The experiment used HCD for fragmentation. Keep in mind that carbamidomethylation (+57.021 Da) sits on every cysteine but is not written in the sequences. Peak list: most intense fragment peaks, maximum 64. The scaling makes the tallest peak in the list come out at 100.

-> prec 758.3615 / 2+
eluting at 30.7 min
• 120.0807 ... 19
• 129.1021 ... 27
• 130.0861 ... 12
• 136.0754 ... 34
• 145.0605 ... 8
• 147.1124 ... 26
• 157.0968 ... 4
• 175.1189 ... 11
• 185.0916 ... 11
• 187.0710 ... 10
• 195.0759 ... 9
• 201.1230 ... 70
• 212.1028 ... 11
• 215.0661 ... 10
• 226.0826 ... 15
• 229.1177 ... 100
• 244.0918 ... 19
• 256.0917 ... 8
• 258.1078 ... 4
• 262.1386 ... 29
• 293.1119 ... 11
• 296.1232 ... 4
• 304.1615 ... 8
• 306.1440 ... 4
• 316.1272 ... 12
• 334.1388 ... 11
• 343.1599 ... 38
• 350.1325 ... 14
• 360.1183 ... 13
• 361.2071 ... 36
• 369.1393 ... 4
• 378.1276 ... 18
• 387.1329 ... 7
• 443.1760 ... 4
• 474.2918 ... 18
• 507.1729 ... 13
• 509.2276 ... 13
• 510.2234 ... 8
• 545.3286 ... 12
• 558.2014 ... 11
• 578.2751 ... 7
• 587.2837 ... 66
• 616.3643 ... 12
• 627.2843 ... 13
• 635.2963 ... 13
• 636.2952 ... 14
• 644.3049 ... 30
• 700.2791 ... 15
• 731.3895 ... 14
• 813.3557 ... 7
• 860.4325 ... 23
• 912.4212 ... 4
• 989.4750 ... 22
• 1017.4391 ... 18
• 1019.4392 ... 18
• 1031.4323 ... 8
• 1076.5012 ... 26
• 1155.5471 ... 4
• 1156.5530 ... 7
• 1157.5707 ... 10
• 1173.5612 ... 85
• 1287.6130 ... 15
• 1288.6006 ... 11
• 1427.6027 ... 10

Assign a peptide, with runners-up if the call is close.
VENPSEEDAAIVDK (firm)

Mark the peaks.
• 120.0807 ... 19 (n/a)
• 129.1021 ... 27 (y1-H2O)
• 130.0861 ... 12 (y1-NH3)
• 136.0754 ... 34 (n/a)
• 145.0605 ... 8 (n/a)
• 147.1124 ... 26 (y1)
• 157.0968 ... 4 (int PS-CO)
• 175.1189 ... 11 (n/a)
• 185.0916 ... 11 (int PS)
• 187.0710 ... 10 (int DA)
• 195.0759 ... 9 (n/a)
• 201.1230 ... 70 (a2)
• 212.1028 ... 11 (int NP)
• 215.0661 ... 10 (n/a)
• 226.0826 ... 15 (int EN-H2O)
• 229.1177 ... 100 (b2)
• 244.0918 ... 19 (int EN)
• 256.0917 ... 8 (n/a)
• 258.1078 ... 4 (int DAA)
• 262.1386 ... 29 (y2)
• 293.1119 ... 11 (n/a)
• 296.1232 ... 4 (n/a)
• 304.1615 ... 8 (n/a)
• 306.1440 ... 4 (n/a)
• 316.1272 ... 12 (n/a)
• 334.1388 ... 11 (n/a)
• 343.1599 ... 38 (b3)
• 350.1325 ... 14 (n/a)
• 360.1183 ... 13 (n/a)
• 361.2071 ... 36 (y3)
• 369.1393 ... 4 (n/a)
• 378.1276 ... 18 (n/a)
• 387.1329 ... 7 (n/a)
• 443.1760 ... 4 (int PSEE)
• 474.2918 ... 18 (y4)
• 507.1729 ... 13 (n/a)
• 509.2276 ... 13 (n/a)
• 510.2234 ... 8 (b5-NH3)
• 545.3286 ... 12 (y5)
• 558.2014 ... 11 (int PSEED)
• 578.2751 ... 7 (y11-H2O++)
• 587.2837 ... 66 (y11++)
• 616.3643 ... 12 (y6)
• 627.2843 ... 13 (n/a)
• 635.2963 ... 13 (y12-H2O++)
• 636.2952 ... 14 (n/a)
• 644.3049 ... 30 (y12++)
• 700.2791 ... 15 (n/a)
• 731.3895 ... 14 (y7)
• 813.3557 ... 7 (n/a)
• 860.4325 ... 23 (y8)
• 912.4212 ... 4 (n/a)
• 989.4750 ... 22 (y9)
• 1017.4391 ... 18 (n/a)
• 1019.4392 ... 18 (n/a)
• 1031.4323 ... 8 (n/a)
• 1076.5012 ... 26 (y10)
• 1155.5471 ... 4 (y11-H2O)
• 1156.5530 ... 7 (n/a)
• 1157.5707 ... 10 (n/a)
• 1173.5612 ... 85 (y11)
• 1287.6130 ... 15 (y12)
• 1288.6006 ... 11 (n/a)
• 1427.6027 ... 10 (n/a)

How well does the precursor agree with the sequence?
Calculated m/z: 758.3623; error: -1.0 ppm.

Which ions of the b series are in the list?
b2 and b3.

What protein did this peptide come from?
Chromodomain-helicase-DNA-binding protein 8 (CHD8, Q9HCK8), residues 633 to 646 (shared; other genes: 1).